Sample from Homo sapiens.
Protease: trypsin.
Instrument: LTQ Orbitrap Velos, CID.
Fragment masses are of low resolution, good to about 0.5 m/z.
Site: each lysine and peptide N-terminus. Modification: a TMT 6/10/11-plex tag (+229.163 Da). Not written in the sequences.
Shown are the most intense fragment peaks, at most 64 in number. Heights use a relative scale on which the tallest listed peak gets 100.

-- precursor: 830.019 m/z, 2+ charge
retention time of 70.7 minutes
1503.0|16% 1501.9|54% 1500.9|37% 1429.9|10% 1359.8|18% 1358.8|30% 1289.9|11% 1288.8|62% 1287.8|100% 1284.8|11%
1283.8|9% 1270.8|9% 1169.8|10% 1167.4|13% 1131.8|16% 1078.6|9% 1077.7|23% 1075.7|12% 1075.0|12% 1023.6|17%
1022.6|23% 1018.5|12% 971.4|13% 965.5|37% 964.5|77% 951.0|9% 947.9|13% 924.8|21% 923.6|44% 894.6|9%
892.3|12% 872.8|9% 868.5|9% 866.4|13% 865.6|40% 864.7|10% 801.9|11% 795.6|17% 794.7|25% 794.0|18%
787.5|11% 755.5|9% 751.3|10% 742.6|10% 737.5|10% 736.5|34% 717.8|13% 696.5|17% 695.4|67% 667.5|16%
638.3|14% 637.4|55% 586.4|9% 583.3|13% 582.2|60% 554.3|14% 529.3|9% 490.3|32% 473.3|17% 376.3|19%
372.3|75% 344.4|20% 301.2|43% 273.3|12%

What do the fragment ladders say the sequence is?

The precursor at m/z 830.019 with charge 2+ has a neutral mass of 1658.023 Da.

The y series is read from the C-terminus and starts from water plus a proton (19.018):
y1 376.3: +357.3 = K(+229.16)
y2 490.3: +114.0 = N
y3 637.4: +147.1 = F
y4 736.5: +99.1 = V
y5 865.6: +129.1 = E
y6 964.5: +98.9 = V
y7 1077.7: +113.2 = L/I
y9 1287.8: +210.1 = a gap that fits L/I + P (order open)
y10 1358.8: +71.0 = A
What remains between the final y ion and the whole peptide (MH+)? 300.2 = A with the terminal +229.16

b ladder as read from the N-terminus, with a proton (1.007) as the base:
b1 301.2: +300.2 = A with the terminal +229.16
b2 372.3: +71.1 = A
b4 582.2: +209.9 = a gap that fits L/I + P (order open)
b5 695.4: +113.2 = L/I
b6 794.7: +99.3 = V
b7 923.6: +128.9 = E
b8 1022.6: +99.0 = V
b9 1169.8: +147.2 = F
b10 1283.8: +114.0 = N
Interval from the last b ion to the full peptide (MH+ less H2O): 357.2 = K(+229.16)

These steps get as far as AA<gap 209.9>LVEVFNK, leaving the gaps open. Leu and Ile weigh the same, so both are written L.

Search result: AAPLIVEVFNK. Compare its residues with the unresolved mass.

Gap 209.9 -> PL (210.137)
Its calculated mass is 1658.017 Da, and the precursor gives 1658.023.

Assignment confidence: firm, 99%
Interpreted peaks:
- 376.3: y1
- 490.3: y2
- 637.4: y3
- 736.5: y4
- 865.6: y5
- 964.5: y6
- 1077.7: y7
- 1287.8: y9
- 1358.8: y10
- 301.2: b1
- 372.3: b2
- 582.2: b4
- 695.4: b5
- 794.7: b6
- 923.6: b7
- 1022.6: b8
- 1169.8: b9
- 1283.8: b10
- 473.3: y2-NH3
- 273.3: a1
- 344.4: a2
- 554.3: a4
- 667.5: a5
- 583.3: b4 isotope
- 638.3: y3 isotope
- 696.5: b5 isotope
- 737.5: y4 isotope
- 866.4: y5 isotope
- 924.8: b7 isotope
- 965.5: y6 isotope
- 1023.6: b8 isotope
- 1078.6: y7 isotope
- 1288.8: y9 isotope
- 1359.8: y10 isotope